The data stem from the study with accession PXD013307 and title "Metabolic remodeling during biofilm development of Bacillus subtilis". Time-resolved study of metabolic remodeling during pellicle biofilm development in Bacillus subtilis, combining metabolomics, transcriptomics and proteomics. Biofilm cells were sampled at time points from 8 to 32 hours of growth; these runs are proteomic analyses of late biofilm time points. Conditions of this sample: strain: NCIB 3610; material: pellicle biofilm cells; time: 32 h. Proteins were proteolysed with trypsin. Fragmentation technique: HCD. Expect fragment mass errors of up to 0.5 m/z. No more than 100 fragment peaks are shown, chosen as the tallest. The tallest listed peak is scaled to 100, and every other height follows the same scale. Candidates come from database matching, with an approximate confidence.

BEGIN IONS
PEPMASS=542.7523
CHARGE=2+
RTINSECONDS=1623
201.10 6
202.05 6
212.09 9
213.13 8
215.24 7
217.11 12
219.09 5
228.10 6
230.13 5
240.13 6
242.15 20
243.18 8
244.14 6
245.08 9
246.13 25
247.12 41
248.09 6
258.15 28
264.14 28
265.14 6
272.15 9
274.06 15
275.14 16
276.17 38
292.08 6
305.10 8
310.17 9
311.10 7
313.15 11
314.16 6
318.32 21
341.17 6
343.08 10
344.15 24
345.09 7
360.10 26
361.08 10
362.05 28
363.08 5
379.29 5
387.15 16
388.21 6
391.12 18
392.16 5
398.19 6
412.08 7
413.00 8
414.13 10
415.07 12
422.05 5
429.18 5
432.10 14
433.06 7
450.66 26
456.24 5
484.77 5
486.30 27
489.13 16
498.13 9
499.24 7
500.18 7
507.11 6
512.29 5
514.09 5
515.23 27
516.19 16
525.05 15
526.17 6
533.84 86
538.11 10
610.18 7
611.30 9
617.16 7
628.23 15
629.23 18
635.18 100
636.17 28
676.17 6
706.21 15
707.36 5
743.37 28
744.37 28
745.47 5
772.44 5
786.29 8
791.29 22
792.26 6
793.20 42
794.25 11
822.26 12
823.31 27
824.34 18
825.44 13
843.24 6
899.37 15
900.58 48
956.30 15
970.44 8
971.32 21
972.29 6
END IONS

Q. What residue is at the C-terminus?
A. Lysine, symbol K.

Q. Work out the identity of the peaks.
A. 276.17 = y2 +EK; 391.12 = y3 +D; 538.11 = y4 +F; 635.18 = y5 +P; 318.32 = y5 2+; 706.21 = y6 +A; 793.20 = y7 +S; 956.30 = y8 +Y; 292.08 = b2 +QY; 379.29 = b3 +S; 258.15 = y2-H2O; 617.16 = y5-H2O; 274.06 = b2-H2O; 275.14 = b2-NH3; 362.05 = b3-NH3; 432.10 = b4-H2O; 676.17 = b6-H2O; 791.29 = b7-H2O; 264.14 = a2; 533.84 = prec-H2O 2+; 363.08 = b3-NH3 13C; 392.16 = y3 13C; 636.17 = y5 13C; 707.36 = y6 13C; 794.25 = y7 13C

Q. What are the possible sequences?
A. QYSAPFDEK (near certain)

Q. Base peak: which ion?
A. The peak at m/z 635.18 is the ion y5, which here means the last 5 residues (PFDEK), charge 1+.

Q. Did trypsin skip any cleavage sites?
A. None were missed.